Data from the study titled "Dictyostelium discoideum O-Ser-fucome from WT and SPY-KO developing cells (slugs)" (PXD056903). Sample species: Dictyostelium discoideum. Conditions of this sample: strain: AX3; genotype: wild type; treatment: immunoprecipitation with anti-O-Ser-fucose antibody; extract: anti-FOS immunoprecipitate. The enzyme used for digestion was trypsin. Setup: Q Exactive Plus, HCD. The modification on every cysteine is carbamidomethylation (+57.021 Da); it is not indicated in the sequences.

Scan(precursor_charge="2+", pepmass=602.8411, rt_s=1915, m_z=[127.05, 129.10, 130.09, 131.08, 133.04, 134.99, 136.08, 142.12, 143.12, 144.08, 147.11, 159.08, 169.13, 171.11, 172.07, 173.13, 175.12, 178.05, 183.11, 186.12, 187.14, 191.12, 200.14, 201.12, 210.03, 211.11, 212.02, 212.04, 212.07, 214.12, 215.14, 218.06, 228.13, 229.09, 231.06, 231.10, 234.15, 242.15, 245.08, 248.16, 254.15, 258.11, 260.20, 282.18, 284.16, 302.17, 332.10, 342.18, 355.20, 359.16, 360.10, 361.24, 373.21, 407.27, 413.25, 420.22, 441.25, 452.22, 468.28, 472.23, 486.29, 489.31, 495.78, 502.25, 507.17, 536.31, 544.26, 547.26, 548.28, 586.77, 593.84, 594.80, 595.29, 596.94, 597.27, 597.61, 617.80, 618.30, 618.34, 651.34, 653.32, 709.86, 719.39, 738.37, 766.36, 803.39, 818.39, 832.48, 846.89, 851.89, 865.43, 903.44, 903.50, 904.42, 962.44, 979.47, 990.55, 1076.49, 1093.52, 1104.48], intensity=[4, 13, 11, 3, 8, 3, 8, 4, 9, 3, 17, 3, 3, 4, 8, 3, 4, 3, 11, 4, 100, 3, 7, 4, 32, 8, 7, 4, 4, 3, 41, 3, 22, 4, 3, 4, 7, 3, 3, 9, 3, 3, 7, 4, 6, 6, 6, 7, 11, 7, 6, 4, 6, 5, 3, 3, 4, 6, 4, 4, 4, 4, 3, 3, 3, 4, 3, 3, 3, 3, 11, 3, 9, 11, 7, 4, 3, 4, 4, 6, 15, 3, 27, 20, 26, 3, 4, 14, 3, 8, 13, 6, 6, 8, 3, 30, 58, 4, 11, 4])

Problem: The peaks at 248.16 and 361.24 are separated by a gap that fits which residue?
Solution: The interval measures 113.08 and matches leucine or isoleucine (L/I), residue mass 113.08.

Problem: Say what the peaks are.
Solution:
mz,ion
147.11,y1 +K
248.16,y2 +T
361.24,y3 +I
719.39,y6 +TEQ
832.48,y7 +I
990.55,y9 +SA
495.78,y9^2
215.14,b2 +TL
302.17,b3 +S
373.21,b4 +A
486.29,b5 +I
129.10,y1-H2O
130.09,y1-NH3
284.16,b3-H2O
355.20,b4-H2O
468.28,b5-H2O
187.14,a2
593.84,precursor-H2O^2
359.16,int(TEQ)

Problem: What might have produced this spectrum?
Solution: TLSAITEQITK (high)
Probably co-isolated: INNVDDEFLK/2 at m/z 603.80, with b2 228.13, y2 260.20, b3 342.18, y3 407.27, b4 441.25, y4 536.31, y5 651.34, y6 766.36, y7 865.43, y8 979.47, y9 1093.52